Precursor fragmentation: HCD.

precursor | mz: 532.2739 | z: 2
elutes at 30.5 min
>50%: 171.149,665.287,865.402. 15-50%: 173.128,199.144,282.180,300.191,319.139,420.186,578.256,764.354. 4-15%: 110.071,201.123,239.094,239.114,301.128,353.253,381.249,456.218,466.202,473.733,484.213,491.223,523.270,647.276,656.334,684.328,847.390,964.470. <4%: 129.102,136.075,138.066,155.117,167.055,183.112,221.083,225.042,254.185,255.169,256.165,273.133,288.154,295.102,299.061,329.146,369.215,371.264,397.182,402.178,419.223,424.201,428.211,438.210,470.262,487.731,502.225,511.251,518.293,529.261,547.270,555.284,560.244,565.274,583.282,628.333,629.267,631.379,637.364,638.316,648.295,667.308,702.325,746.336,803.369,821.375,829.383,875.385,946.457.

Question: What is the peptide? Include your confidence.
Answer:
* VVTVSSATHY, probability 99%

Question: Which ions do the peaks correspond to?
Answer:
319.139  y_2
420.186  y_3
491.223  y_4
578.256  y_5
665.287  y_6
764.354  y_7
865.402  y_8
964.470  y_9
199.144  b_2
300.191  b_3
301.128  y_2-H2O
402.178  y_3-H2O
560.244  y_5-H2O
647.276  y_6-H2O
847.390  y_8-H2O
424.201  y_8-H2O²⁺
946.457  y_9-H2O
473.733  y_9-H2O²⁺
282.180  b_3-H2O
381.249  b_4-H2O
171.149  a_2
523.270  p-H2O²⁺
173.128  internal-VT-CO
183.112  internal-VT-H2O
201.123  internal-VT
239.114  internal-TH
288.154  internal-TVS
397.182  internal-SATH
110.071  imm H
136.075  imm Y

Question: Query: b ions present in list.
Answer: b2 and b3.